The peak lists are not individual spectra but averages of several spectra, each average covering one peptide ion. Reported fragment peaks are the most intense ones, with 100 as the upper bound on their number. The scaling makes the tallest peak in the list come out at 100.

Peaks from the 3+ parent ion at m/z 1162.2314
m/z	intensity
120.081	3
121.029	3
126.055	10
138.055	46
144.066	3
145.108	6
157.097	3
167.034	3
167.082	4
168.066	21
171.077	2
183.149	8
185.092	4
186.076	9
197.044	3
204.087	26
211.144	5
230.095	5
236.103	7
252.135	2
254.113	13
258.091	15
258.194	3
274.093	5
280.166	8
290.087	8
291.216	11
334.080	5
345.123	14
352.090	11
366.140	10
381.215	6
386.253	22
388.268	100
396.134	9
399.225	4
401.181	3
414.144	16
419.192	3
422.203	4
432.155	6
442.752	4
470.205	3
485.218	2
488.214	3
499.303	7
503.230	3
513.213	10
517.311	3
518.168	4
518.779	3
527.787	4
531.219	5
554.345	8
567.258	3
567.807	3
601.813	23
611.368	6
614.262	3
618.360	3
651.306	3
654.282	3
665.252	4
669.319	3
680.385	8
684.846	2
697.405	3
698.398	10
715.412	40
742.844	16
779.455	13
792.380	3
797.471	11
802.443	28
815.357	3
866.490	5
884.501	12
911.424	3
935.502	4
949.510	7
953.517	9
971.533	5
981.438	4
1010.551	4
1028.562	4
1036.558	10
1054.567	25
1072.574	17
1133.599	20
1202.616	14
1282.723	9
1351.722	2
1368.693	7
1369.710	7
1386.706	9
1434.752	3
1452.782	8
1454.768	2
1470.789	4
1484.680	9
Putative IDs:
1. [iTRAQ4plex]-LQPAGSVSSTPLSTPC[Carbamidomethyl]SSVPSS[Phospho]PSFSPTEPK[iTRAQ4plex], good
Mods: an iTRAQ 4-plex tag on the N-terminus, carbamidomethylation on C16, phosphorylation on S22 and an iTRAQ 4-plex tag on K31 | Share of listed intensity explained: 65% | Order taken from the database: P3-A4, P11-L12, S13-T14, P15-S18, P20-S22
Matched peaks:
| m/z | ion |
|---|---|
| 388.268 | y2 |
| 715.412 | y5 |
| 802.443 | y6 |
| 1054.567 | b10-H2O |
| 601.813 | y10-H3PO4 2+ |
| 386.253 | b2 |
| 1133.599 | y9 |
| 1072.574 | b10 |
| 742.844 | y12 2+ |
| 258.091 | internal-PC[Carbamidomethyl] |
| 1202.616 | y10-H3PO4 |
| 345.123 | internal-PC[Carbamidomethyl]S |
| 779.455 | b7-H2O |
| 884.501 | b8 |
| 797.471 | b7 |
| 291.216 | y1 |
| 352.090 | internal-PSS[Phospho] |
| 1036.558 | y8 |
| 698.398 | b6 |
| 953.517 | b9-H2O |
| 1484.680 | y12 |
| 1386.706 | y12-H3PO4 |
| 1282.723 | b12 |
| 183.149 | internal-PL-CO |
| 1452.782 | b14-H2O |
| 680.385 | b6-H2O |
| 554.345 | b4 |
| 499.303 | y3-H2O |
| 949.510 | y7 |
| 145.108 | whole tag |
| 611.368 | b5 |
| 432.155 | internal-PC[Carbamidomethyl]SS |
| 230.095 | internal-PC[Carbamidomethyl]-CO |
| 971.533 | b9 |
| 211.144 | internal-PL |
| 866.490 | b8-H2O |
| 334.080 | internal-PSS[Phospho]-H2O |
| 531.219 | internal-PC[Carbamidomethyl]SSV |
| 185.092 | internal-PS |
| 399.225 | internal-STPL |
| 1470.789 | b14 |
| 167.082 | internal-PS-H2O |
| 792.380 | y13 2+ |
| 518.779 | y8 2+ |
| 697.405 | y5-H2O |
| 157.097 | internal-PS-CO |
| 120.081 | imm. F |
| 517.311 | y3 |
| 258.194 | b1 |
| 419.192 | internal-PSFS |
| 618.360 | y4 |
| 1351.722 | b13-H2O |

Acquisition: The sample originates from Mus musculus. Fragmentation was carried out by HCD.